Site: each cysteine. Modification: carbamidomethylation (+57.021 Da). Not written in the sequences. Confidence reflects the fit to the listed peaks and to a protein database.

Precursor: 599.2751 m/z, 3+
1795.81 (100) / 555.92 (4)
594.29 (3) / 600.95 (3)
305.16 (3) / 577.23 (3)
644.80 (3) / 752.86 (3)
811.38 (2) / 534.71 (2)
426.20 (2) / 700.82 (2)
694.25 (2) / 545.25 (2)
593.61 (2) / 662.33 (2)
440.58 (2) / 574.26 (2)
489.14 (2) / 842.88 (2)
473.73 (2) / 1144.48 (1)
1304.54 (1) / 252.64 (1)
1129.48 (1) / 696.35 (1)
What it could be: {"NYTNRSNSYSDYRR": "90%"}
Modifications: none | Elemental formula: C74H110N26O27 | Precursor mass error: +0.1 ppm | Intensity explained: 73% | Neutral mass: 1794.803 Da | Order not fixed by the main ion series: N1-R5, S6-N7, S8-Y9, D11-R14
Peak labels:
305.16 y4++
473.73 y7++
574.26 y9++
593.61 precursor-NH3+++
696.35 y5+
700.82 y11-NH3++
1129.48 y9-H2O+
1795.81 precursor+

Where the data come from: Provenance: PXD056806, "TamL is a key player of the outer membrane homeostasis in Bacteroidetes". The sample was taken from Flavobacterium johnsoniae. Recorded for this sample: medium: CYE medium. Cleavage enzyme: trypsin. Measured on timsTOF Pro.